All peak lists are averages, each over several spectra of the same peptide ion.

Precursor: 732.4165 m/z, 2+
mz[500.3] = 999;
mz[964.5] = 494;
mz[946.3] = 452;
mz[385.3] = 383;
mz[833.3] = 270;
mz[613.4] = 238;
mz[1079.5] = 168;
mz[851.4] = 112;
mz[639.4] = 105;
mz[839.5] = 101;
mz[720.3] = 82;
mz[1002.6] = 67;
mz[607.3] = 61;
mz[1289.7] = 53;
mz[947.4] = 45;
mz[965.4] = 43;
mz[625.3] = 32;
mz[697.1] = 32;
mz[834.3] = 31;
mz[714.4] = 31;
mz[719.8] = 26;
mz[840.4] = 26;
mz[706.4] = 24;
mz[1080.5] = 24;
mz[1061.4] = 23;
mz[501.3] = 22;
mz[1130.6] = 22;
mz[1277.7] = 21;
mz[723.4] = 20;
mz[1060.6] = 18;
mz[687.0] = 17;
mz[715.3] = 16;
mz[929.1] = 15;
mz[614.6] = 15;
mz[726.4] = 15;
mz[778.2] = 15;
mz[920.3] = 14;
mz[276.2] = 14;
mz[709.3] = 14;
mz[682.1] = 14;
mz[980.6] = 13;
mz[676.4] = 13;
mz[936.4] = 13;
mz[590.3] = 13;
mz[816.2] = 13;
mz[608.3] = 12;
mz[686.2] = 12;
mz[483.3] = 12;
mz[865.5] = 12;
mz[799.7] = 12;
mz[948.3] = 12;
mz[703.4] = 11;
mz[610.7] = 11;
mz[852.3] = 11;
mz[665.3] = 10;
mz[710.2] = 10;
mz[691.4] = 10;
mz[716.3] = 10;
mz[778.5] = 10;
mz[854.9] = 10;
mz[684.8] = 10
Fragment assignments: {"y4": 500.3, "b8": 964.5, "y3": 385.3, "y5": 613.4, "b9": 1079.5, "b7": 851.4, "y10^2": 639.4, "y7": 839.5, "b6-18": 720.3, "y8": 1002.6, "b5-18": 607.3, "b11": 1289.7, "b8 M+1": 965.4, "b5": 625.3, "y7 M+1": 840.4, "b9 M+1": 1080.5, "y4 M+1": 501.3, "y9": 1130.6, "y10": 1277.7, "parent-18^2": 723.4, "y5 M+1": 614.6, "b7 M+1": 852.3}
Ranking: {"SVFQYLLLDPIR": "99%"}
Molecular formula: C70H110N16O18 | Monoisotopic mass: 1462.8184 Da | Bonds covered: 8 of 11 | Order not fixed by the main ion series: S1-V2, P10-I11

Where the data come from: The sample was taken from Schizosaccharomyces pombe. Fragmentation | CID. Expect fragment mass errors of up to 0.5 m/z.